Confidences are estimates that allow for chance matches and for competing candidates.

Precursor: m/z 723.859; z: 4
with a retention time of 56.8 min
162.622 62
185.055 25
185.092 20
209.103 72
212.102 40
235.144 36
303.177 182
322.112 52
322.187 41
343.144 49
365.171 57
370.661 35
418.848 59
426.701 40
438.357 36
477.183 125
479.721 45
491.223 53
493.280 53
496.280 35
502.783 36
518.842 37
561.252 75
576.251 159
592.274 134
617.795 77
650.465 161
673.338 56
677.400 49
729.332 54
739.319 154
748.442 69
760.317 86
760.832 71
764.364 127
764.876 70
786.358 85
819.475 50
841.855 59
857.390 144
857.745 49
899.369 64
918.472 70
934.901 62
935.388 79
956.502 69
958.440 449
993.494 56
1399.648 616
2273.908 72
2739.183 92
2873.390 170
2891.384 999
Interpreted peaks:
592.274 → y5
729.332 → y6 +H
365.171 → y6++
786.358 → y7 +G
857.390 → y8 +A
958.440 → y9 +T
479.721 → y9++
1399.648 → y13
764.364 → y14++ +K
956.502 → y18++
673.338 → y24++++
477.183 → b4
576.251 → b5 +V
739.319 → b6 +Y
426.701 → b7++ +L
491.223 → b8++ +E
918.472 → b16++
185.055 → b2-H2O
322.112 → b3-H2O
561.252 → b10-H2O++
617.795 → b11-H2O++
212.102 → int PN
343.144 → int PNM
Best match: SDHHVYLEGTLLKPNMVTAGHSC(cam)PTK
Est. probability: 99%
Formula: C125H198N36O39S2; Calculated mass: 2891.4058 Da; Cleavages seen: 14 of 25; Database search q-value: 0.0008; Peptide ends: one end was not made by the enzyme; Stretches of unproven order: S1-D2, G9-L12, P14-M16, S22-K26

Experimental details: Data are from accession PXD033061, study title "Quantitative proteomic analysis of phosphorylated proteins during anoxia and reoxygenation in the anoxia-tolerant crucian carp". Sample origin: Carassius carassius. The sample: material: brain; extract: phosphopeptides (TiO2 enrichment). Proteolysis was carried out with trypsin. What were the spectra measured on? Q Exactive.